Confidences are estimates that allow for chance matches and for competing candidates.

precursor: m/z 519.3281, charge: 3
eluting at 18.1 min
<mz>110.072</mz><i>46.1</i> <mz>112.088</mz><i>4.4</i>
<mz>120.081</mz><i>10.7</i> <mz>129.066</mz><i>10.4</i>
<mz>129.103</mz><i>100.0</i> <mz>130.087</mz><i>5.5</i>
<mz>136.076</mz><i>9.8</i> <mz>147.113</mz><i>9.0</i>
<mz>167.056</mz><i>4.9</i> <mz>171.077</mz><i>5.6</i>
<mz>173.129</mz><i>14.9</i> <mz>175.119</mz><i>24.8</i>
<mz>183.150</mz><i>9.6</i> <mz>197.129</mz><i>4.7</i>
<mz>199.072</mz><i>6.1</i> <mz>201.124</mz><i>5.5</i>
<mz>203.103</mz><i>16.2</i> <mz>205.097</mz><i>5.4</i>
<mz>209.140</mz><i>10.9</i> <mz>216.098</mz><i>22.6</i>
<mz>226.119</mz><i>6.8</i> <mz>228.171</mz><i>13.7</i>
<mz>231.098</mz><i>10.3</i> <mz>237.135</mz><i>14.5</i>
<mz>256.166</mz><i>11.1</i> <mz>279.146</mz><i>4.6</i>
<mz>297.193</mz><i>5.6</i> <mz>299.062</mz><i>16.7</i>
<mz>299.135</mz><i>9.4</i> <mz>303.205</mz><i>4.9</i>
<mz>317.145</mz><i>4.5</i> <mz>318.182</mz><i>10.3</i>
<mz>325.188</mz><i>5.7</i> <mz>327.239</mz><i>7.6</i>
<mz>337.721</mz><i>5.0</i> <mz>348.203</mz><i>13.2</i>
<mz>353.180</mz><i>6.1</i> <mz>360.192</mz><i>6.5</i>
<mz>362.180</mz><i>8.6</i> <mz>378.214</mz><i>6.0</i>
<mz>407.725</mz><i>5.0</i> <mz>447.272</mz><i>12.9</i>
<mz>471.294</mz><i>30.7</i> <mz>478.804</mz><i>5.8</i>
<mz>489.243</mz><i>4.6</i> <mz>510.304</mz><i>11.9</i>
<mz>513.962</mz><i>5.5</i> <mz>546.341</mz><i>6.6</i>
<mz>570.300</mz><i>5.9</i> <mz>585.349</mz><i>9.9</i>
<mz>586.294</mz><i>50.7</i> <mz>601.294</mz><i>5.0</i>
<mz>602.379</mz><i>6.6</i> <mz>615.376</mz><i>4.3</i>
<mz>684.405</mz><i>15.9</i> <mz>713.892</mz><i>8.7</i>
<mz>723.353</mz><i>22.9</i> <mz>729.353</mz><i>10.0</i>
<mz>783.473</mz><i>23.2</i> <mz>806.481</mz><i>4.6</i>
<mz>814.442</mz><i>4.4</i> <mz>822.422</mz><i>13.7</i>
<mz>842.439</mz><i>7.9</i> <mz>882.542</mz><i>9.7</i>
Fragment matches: 110.072 -> immonium H; 129.103 -> y1-18; 130.087 -> y1-17; 147.113 -> y1; 226.119 -> internal PAG; 228.171 -> b2; 256.166 -> internal VVG; 303.205 -> y3; 325.188 -> internal GVPA; 327.239 -> b3; 337.721 -> b6^2; 348.203 -> internal PIH; 447.272 -> internal VPIH; 471.294 -> y5; 510.304 -> y11^2; 546.341 -> internal PIHVV; 615.376 -> y13^2; 684.405 -> y8; 783.473 -> y9; 882.542 -> y10
Best hit: VKVPIHVVGGVPAGVK [0.99]
PTMs: none
Formula: C73H126N20O17
Calculated mass: 1554.9610 Da
Backbone bonds with an ion: 9 of 15
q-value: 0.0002
Protein match: Large ribosomal subunit protein bL25 (rplY, A0A0K2G7Z5)
Species: Nitrospira moscoviensis

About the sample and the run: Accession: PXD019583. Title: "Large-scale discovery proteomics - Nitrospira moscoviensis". This sample is of Nitrospira moscoviensis origin. The protease used was trypsin. The instrument was Q Exactive.